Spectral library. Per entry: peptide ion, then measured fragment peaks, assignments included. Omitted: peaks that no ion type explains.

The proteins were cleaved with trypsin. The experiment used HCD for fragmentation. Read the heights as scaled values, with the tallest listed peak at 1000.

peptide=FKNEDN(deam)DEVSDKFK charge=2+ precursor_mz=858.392
<pre>
(120.079 : 125) [imm(F)],
(129.101 : 1000) [y1-H2O],
(276.170 : 533) [b2],
(294.182 : 453) [y2],
(390.208 : 176) [b3],
(422.270 : 233) [y3],
(624.336 : 318) [y5],
(634.283 : 358) [b5],
(776.343 : 177) [b13-H2O 2+],
(784.858 : 323) [y13 2+],
(849.403 : 417) [precursor-H2O 2+],
(849.878 : 399) [precursor-NH3 2+],
(852.441 : 304) [y7],
(864.328 : 221) [b7],
(967.472 : 412) [y8],
(1082.492 : 785) [y9],
(1197.544 : 376) [y10],
(1423.582 : 244) [y12-NH3],
(1440.595 : 823) [y12]
</pre>
Estimated probability: 0.98

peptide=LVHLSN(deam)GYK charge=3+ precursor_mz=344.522
<pre>
(84.080 : 307) [imm(K-NH3)],
(86.096 : 1000) [imm(L/I)],
(110.070 : 463) [imm(H)],
(129.101 : 454) [y1-H2O],
(130.086 : 404) [y1-NH3],
(136.075 : 488) [imm(Y)],
(147.112 : 645) [y1],
(173.127 : 101) [int. LS-CO],
(185.165 : 99) [a2],
(201.124 : 92) [int. LS],
(209.139 : 189) [int. VH-CO],
(223.154 : 191) [int. HL-CO],
(237.134 : 608) [int. VH],
(251.149 : 266) [int. HL],
(310.176 : 231) [y2],
(332.208 : 96) [b3-H2O],
(350.218 : 493) [b3],
(367.197 : 485) [y3],
(410.203 : 419) [y7 2+],
(465.196 : 51) [y4-NH3],
(482.225 : 307) [y4],
(551.246 : 75) [y5-H2O],
(569.256 : 392) [y5],
(682.340 : 373) [y6]
</pre>
Estimated probability: 0.99